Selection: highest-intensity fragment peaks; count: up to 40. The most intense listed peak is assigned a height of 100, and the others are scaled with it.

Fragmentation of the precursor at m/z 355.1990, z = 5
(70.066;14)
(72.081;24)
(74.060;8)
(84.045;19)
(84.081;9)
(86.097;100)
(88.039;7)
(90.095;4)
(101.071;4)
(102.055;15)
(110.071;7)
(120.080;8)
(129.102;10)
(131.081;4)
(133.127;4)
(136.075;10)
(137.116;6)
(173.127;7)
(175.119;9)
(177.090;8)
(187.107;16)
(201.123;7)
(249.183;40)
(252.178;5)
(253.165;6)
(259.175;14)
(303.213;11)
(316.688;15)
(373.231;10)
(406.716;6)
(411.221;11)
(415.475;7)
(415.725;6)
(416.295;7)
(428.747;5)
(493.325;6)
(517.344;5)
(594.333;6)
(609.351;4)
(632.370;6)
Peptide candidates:
- LRNEKEQELDTLKR (confidence 0.90)
PTMs: none
Precursor error: -0.1 ppm
Explained intensity: 54%
Labelled peaks: immonium T (74.060) | immonium E-H2O (84.045) | immonium K-NH3 (84.081) | immonium L/I (86.097) | immonium D (88.039) | immonium Q (101.071) | immonium E (102.055) | y1 (175.119) | b2-H2O (252.178) | b2-NH3 (253.165) | y4²⁺ (259.175) | y2 (303.213) | y5²⁺ (316.688) | y6²⁺ (373.231) | y3 (416.295) | y7-H2O²⁺ (428.747) | y4 (517.344) | y5 (632.370)

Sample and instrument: Species: Homo sapiens. Sample conditions: strain: U2OS; material: cells; extract: nuclear fraction; method: SILAC labelling, Q Exactive. Proteins were digested with trypsin. Peptide fragmentation: HCD.